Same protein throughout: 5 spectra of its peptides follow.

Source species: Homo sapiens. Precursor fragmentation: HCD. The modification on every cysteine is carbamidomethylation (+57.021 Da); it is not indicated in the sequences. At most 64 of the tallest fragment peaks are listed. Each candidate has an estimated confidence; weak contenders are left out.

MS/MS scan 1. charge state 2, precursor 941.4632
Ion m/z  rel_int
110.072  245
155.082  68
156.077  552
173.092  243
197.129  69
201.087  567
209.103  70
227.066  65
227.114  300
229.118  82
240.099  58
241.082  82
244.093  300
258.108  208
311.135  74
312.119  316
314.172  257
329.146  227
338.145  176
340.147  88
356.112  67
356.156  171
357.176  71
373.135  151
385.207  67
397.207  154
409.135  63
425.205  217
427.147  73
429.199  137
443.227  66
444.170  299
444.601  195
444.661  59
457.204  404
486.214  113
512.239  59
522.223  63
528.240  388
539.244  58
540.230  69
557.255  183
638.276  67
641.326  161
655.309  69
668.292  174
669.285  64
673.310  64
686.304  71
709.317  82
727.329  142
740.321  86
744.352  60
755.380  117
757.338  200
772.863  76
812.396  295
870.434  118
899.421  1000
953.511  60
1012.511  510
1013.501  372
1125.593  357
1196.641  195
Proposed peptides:
  AELDQEALISGNLATEAH (prob. 0.99)
Ion assignments: 110.072 = H immonium, 156.077 = y1, 173.092 = a2, 201.087 = b2, 209.103 = y2-H2O, 227.114 = y2, 229.118 = int LD, 240.099 = int QE-H2O, 244.093 = int DQ, 258.108 = int QE, 311.135 = int QEA-H2O, 314.172 = b3, 329.146 = int QEA, 338.145 = y3-H2O, 356.156 = y3, 357.176 = int LDQ, 373.135 = int DQE, 429.199 = b4, 444.170 = int DQEA, 457.204 = y4, 528.240 = y5, 539.244 = b5-H2O, 540.230 = b5-NH3, 557.255 = b5, 641.326 = y6, 668.292 = b6-H2O, 669.285 = b6-NH3, 686.304 = b6, 740.321 = b7-NH3, 755.380 = y7, 757.338 = b7, 812.396 = y8, 870.434 = b8, 899.421 = y9, 1012.511 = y10, 1125.593 = y11, 1196.641 = y12

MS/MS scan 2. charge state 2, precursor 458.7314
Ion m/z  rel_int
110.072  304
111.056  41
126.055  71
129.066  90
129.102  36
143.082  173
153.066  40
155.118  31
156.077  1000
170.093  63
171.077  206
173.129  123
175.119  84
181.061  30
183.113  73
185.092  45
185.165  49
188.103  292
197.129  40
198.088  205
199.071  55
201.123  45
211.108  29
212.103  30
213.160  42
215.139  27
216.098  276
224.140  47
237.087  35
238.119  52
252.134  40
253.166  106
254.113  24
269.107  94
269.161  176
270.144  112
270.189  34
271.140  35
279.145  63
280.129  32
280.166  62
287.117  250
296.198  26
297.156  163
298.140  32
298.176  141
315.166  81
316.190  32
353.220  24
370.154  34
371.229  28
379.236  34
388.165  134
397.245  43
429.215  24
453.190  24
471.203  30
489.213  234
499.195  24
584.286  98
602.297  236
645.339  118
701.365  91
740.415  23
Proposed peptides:
  NTVLTTMH (prob. 0.99)
Ion assignments: 110.072 = H immonium, 156.077 = y1, 173.129 = int TV-CO, 183.113 = int TV-H2O, 185.165 = int VL-CO, 188.103 = a2, 197.129 = int LT-H2O, 198.088 = b2-H2O, 199.071 = b2-NH3, 201.123 = int TV, 213.160 = int VL, 215.139 = int LT, 216.098 = b2, 269.107 = y2-H2O, 287.117 = y2, 297.156 = b3-H2O, 298.140 = b3-NH3, 315.166 = b3, 370.154 = y3-H2O, 388.165 = y3, 471.203 = y4-H2O, 489.213 = y4, 584.286 = y5-H2O, 602.297 = y5, 701.365 = y6

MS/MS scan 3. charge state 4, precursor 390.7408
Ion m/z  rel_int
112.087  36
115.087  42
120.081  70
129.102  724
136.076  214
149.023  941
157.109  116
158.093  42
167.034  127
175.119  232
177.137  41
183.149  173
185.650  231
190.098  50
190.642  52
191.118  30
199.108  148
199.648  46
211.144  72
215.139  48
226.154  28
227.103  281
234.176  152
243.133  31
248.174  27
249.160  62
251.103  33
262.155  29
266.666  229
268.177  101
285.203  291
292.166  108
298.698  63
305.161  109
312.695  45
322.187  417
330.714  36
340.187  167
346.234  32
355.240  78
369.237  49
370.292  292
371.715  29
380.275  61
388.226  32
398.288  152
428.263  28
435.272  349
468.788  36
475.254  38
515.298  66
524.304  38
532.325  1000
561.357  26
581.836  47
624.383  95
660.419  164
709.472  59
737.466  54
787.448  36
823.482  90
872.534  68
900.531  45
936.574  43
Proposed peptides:
  RKIPELYKPIFR (prob. 0.99)
Ion assignments: 112.087 = R-NH3 immonium, 120.081 = F immonium, 136.076 = Y immonium, 157.109 = y1-H2O, 158.093 = y1-NH3, 175.119 = y1, 183.149 = int IP-CO, 190.642 = b3-H2O²⁺, 199.108 = int PE-CO, 199.648 = b3²⁺, 211.144 = int IP, 215.139 = int EL-CO, 226.154 = int KP, 227.103 = int PE, 243.133 = int EL, 248.174 = b4²⁺, 266.666 = y4²⁺, 268.177 = b2-NH3, 285.203 = b2, 292.166 = int YK, 305.161 = y2-NH3, 312.695 = b5²⁺, 322.187 = y2, 330.714 = y5²⁺, 340.187 = int IPE, 369.237 = b6²⁺, 370.292 = a3, 380.275 = b3-H2O, 388.226 = y9³⁺, 398.288 = b3, 435.272 = y3, 468.788 = y7²⁺, 515.298 = y4-NH3, 524.304 = y8-H2O²⁺, 532.325 = y4, 581.836 = y9²⁺, 624.383 = b5, 660.419 = y5, 709.472 = a6, 737.466 = b6, 823.482 = y6, 872.534 = a7, 900.531 = b7, 936.574 = y7

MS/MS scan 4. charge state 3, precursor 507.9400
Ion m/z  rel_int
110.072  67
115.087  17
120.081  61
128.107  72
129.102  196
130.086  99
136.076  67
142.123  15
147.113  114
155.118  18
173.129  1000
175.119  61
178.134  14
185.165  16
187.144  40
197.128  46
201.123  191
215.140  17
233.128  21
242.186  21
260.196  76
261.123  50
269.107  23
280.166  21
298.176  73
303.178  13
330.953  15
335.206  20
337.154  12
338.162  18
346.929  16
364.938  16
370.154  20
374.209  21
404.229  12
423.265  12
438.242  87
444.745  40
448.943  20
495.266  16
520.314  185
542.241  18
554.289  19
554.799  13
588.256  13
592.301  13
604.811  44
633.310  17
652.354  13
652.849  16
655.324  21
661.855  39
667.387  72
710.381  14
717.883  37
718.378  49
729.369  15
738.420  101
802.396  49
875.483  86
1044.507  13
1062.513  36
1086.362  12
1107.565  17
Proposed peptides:
  TVLTTMHAFPYIK (prob. 0.90)
Ion assignments: 110.072 = H immonium, 120.081 = F immonium, 129.102 = y1-H2O, 130.086 = y1-NH3, 136.076 = Y immonium, 147.113 = y1, 173.129 = a2, 187.144 = int LT-CO, 197.128 = int LT-H2O, 201.123 = b2, 215.140 = int LT, 233.128 = int PY-CO, 242.186 = y2-H2O, 260.196 = y2, 261.123 = int PY, 269.107 = int MH, 370.154 = int TMH, 374.209 = int PYI, 423.265 = y3, 438.242 = y7²⁺, 520.314 = y4, 554.289 = y9²⁺, 604.811 = y10²⁺, 652.354 = y11-H2O²⁺, 652.849 = y11-NH3²⁺, 667.387 = y5, 738.420 = y6, 875.483 = y7, 1107.565 = y9

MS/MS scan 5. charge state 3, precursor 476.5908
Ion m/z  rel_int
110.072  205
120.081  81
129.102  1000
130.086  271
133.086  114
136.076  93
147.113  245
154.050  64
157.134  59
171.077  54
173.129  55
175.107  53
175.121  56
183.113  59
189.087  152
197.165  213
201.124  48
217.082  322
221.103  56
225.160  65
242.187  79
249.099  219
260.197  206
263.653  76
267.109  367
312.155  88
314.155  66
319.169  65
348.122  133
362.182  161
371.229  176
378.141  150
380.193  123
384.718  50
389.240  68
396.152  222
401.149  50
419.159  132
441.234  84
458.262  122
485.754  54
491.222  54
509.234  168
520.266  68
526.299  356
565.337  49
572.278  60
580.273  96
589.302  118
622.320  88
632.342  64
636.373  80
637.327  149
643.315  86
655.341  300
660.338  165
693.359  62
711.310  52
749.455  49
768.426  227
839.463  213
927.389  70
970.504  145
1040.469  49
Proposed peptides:
  KISEMALEHELK (prob. 0.99)
Ion assignments: 110.072 = H immonium, 129.102 = y1-H2O, 130.086 = y1-NH3, 147.113 = y1, 173.129 = int IS-CO, 183.113 = int IS-H2O, 189.087 = int SE-CO, 201.124 = int IS, 217.082 = int SE, 225.160 = b2-NH3, 242.187 = b2, 249.099 = int EH-H2O, 260.197 = y2, 263.653 = y4²⁺, 267.109 = int EH, 319.169 = y5-H2O²⁺, 348.122 = int SEM, 362.182 = int LEH-H2O, 371.229 = y3-H2O, 378.141 = int EHE-H2O, 380.193 = int LEH, 384.718 = y6²⁺, 389.240 = y3, 396.152 = int EHE, 419.159 = int SEMA, 441.234 = b4-NH3, 458.262 = b4, 485.754 = y8²⁺, 509.234 = int LEHE, 520.266 = b9²⁺, 526.299 = y4, 572.278 = b5-NH3, 589.302 = b5, 632.342 = a6, 637.327 = y5-H2O, 643.315 = b6-NH3, 655.341 = y5, 660.338 = b6, 768.426 = y6, 839.463 = y7, 970.504 = y8

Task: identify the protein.
Dedicator of cytokinesis protein 8 (DOCK8, Q8NF50).